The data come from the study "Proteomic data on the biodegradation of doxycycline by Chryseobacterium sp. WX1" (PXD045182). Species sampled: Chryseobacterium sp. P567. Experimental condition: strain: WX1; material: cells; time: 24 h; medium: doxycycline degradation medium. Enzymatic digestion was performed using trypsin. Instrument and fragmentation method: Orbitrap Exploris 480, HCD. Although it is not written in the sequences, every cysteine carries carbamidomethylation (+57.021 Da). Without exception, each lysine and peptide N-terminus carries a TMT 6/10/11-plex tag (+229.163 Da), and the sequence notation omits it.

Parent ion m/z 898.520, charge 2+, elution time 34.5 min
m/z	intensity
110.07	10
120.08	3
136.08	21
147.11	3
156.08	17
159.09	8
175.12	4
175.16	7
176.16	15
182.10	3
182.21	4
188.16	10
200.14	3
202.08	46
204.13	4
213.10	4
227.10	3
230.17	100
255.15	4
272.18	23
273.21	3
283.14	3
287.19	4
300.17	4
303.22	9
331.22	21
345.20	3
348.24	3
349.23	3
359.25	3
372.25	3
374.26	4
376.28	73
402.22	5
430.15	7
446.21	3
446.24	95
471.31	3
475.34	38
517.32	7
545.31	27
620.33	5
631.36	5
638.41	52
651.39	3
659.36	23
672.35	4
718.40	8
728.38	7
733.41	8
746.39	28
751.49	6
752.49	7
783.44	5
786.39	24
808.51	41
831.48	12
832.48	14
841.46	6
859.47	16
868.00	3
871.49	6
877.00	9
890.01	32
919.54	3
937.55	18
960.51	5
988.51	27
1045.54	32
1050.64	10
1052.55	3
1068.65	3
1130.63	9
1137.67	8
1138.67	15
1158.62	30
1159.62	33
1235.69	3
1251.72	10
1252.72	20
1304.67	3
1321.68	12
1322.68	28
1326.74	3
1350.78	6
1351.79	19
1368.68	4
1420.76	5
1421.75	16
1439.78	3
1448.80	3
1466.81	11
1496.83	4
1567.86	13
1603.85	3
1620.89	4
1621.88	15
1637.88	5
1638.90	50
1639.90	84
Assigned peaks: 376.28 [y1 +K] | 475.34 [y2 +V] | 638.41 [y3 +Y] | 751.49 [y4 +I] | 808.51 [y5 +G] | 937.55 [y6 +E] | 1050.64 [y7 +L] | 1137.67 [y8 +S] | 1251.72 [y9 +N] | 1350.78 [y10 +V] | 733.41 [y11^2 +D] | 331.22 [b1 +T] | 446.24 [b2 +D] | 545.31 [b3 +V] | 659.36 [b4 +N] | 746.39 [b5 +S] | 859.47 [b6 +L] | 988.51 [b7 +E] | 1045.54 [b8 +G] | 1158.62 [b9 +I] | 1321.68 [b10 +Y] | 1420.76 [b11 +V] | 359.25 [y1-NH3] | 919.54 [y6-H2O] | 728.38 [b5-H2O] | 841.46 [b6-H2O] | 1304.67 [b10-NH3] | 303.22 [a1] | 517.32 [a3] | 631.36 [a4] | 718.40 [a5] | 831.48 [a6] | 960.51 [a7] | 1130.63 [a9] | 890.01 [prec-NH3^2] | 136.08 [immonium Y] | 230.17 [whole tag] | 1159.62 [b9 M+1]
Sequence: TDVNSLEGIYVK
Match probability: 90%
Molecular formula: C75[13C]8H136N16[15N]2O25
Calculated monoisotopic mass: 1795.0133 Da
Bond coverage: 11 of 11
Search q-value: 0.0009
Residues the ladder does not order: none